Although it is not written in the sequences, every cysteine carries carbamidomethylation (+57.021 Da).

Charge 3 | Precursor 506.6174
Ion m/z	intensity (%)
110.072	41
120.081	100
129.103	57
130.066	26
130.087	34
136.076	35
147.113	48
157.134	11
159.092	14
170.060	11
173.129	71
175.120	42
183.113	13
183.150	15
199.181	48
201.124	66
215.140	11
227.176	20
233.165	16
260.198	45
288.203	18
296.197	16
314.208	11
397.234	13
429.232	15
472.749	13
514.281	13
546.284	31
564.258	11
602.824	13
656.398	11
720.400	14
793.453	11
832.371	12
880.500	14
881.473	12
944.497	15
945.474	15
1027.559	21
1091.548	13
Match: LSLIFSHM[Oxidation]LAELK (90%); LSLIFSHM[Oxidation]LAEIK (10%)
Leucine and isoleucine cannot be told apart here.
Modifications: oxidation on M8
Chemical formula: C70H116N16O19S
Monoisotopic mass: 1516.8323 Da
Error: -1.3 ppm
Intensity explained: 72%
Cleavages seen: 8 of 12
Observed mass: 1516.830 Da
Residues the ladder does not order: L1-S2, M8-E11
Peak annotations, taking the likeliest candidate: 110.072 (imm(H)); 120.081 (imm(F)); 129.103 (y(1)-H2O+); 130.087 (y(1)-NH3+); 147.113 (y(1)+); 173.129 (a(2)+); 183.113 (b(2)-H2O+); 199.181 (internal LI-CO); 201.124 (b(2)+); 227.176 (internal LI); 260.198 (y(2)+); 296.197 (b(3)-H2O+); 314.208 (b(3)+); 397.234 (y(7)-CH4SO++); 429.232 (y(7)++); 472.749 (y(8)++); 514.281 (y(9)-CH4SO++); 546.284 (y(9)++); 602.824 (y(10)++); 656.398 (y(6)-CH4SO+); 720.400 (y(6)+); 944.497 (y(8)+); 1027.559 (y(9)-CH4SO+)

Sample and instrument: The sample was prepared from Homo sapiens. The protease used was trypsin. Fragmentation mode: HCD.